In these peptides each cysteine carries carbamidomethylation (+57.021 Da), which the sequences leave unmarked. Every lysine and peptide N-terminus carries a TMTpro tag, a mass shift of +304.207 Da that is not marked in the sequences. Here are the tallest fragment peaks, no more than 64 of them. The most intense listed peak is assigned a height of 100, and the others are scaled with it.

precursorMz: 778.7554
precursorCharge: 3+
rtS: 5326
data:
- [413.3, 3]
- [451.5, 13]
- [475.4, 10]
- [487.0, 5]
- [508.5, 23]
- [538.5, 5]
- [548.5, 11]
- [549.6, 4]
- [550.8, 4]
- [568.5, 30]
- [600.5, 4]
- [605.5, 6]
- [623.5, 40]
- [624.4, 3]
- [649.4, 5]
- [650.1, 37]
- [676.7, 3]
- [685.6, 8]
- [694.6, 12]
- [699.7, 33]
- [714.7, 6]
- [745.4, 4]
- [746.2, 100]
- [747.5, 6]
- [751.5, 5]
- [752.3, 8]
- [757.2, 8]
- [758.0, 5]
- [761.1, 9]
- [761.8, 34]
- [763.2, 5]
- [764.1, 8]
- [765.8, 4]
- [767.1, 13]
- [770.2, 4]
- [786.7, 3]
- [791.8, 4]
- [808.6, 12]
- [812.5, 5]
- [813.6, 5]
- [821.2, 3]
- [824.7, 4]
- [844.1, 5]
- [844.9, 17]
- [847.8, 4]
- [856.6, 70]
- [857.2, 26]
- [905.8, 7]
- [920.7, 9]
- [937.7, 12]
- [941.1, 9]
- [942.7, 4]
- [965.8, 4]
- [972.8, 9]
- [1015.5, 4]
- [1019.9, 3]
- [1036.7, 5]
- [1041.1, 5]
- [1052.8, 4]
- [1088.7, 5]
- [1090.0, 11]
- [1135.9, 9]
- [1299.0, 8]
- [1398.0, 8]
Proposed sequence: GLPLTGEYYVENADGK, probability 99%
Mods: only the fixed ones | Formula: C93[13C]14H166N20[15N]4O33 | Theoretical neutral mass: 2333.2400 Da | Precursor error: +1.9 ppm | Explained intensity: 64% | Bond coverage: 13 of 15 | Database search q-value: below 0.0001 | Protein's organism: Homo sapiens | Order not shown by the fragments: G1-L2, P3-L4
Identified fragments:
451.5 y1
475.4 b2
508.5 y2
568.5 b8(2+)
600.5 y8(2+)
605.5 y3-H2O
623.5 y3
624.4 y3 13C
650.1 b9(2+)
685.6 b4
694.6 y4
699.7 b10(2+)
746.2 y10(2+)
764.1 b11(2+)
786.7 b5
808.6 y5
821.2 b12(2+)
856.6 b13(2+)
920.7 y6-NH3
937.7 y6
942.7 b15(2+)
972.8 b7
1036.7 y7
1135.9 b8
1299.0 b9
1398.0 b10

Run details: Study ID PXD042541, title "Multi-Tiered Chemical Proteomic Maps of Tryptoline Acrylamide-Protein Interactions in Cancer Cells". Organism(s): Homo sapiens. enzyme=trypsin. Acquired with CID fragmentation. The fragment scans are low resolution (about ±0.5 m/z).